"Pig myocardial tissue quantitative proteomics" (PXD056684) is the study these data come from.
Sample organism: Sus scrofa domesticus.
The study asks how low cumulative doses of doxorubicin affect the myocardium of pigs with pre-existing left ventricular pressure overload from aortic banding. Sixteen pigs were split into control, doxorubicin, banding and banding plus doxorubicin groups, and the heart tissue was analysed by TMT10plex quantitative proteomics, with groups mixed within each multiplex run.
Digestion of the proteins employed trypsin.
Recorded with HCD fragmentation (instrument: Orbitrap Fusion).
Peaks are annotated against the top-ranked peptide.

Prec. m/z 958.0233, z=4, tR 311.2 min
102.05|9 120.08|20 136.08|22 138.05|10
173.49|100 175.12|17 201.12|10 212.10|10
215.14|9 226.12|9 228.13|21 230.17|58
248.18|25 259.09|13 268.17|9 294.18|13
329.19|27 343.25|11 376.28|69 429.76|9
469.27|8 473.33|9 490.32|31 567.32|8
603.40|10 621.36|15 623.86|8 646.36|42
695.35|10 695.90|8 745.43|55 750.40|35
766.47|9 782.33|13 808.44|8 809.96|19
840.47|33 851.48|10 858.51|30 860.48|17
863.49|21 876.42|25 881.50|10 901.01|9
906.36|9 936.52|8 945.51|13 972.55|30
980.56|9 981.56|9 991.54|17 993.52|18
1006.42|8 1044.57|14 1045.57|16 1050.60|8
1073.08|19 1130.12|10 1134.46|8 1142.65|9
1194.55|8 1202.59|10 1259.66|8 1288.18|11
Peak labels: 175.12 = y1 +R | 329.19 = y3 +GP | 876.42 = y8 | 1044.57 = y17²⁺ | 1073.08 = y18²⁺ +G | 646.36 = b4 | 745.43 = b5 +V | 858.51 = b6 +I | 972.55 = b7 +N | 1142.65 = b9 +IG | 228.13 = internal GIG | 268.17 = internal LGP | 102.05 = imm. E | 136.08 = imm. Y | 230.17 = cleaved tag
Putative IDs:
  (tmt)-SITDVINIGIGGSDLGPLMVTEALK(tmt)PYSAEGPR | 0.90
Mods: a TMT 6/10/11-plex tag on the N-terminus and a TMT 6/10/11-plex tag on K25; Elemental formula: C164[13C]8H284N40[15N]2O53S; Error: -2.8 ppm; Matched intensity: 33%; Bond coverage: 10 of 32; Order taken from the database: S1-D4, I8-G9, I10-L15, P17-K25, P26-E30, G31-P32